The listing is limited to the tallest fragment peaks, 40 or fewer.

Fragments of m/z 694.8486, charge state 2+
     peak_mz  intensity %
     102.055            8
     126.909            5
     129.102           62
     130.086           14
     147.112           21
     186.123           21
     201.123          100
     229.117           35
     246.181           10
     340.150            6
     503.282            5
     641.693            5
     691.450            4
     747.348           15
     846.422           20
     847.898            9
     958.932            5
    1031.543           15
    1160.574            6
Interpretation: DLEGKVDEEQVK (very strong)
Modified residues: none; Calculated mass: 1387.6831 Da; Share of listed intensity explained: 93%; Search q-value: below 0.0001; Neutral mass: 1387.683 Da; Residues whose order the peaks leave open: D1-L2, G4-K5, D7-E8, E9-Q10
Fragment matches:
201.123  a_2
129.102  y_1-H2O
229.117  b_2
186.123  internal GK
147.112  y_1
846.422  y_7
1031.543  y_9
747.348  y_6
130.086  y_1-NH3
246.181  y_2
102.055  Imm-E
1160.574  y_10
340.150  b_3-H2O
503.282  y_4

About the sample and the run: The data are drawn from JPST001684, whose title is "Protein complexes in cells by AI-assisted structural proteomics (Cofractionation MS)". The material is from Bacillus subtilis subsp. subtilis str. 168. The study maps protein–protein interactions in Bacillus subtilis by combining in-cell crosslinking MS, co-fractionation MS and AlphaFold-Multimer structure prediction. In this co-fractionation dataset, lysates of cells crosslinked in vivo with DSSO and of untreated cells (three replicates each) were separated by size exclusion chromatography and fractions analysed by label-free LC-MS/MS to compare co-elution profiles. Sample conditions: strain: 168. Protease for the digest: trypsin. Spectra were acquired on Q Exactive.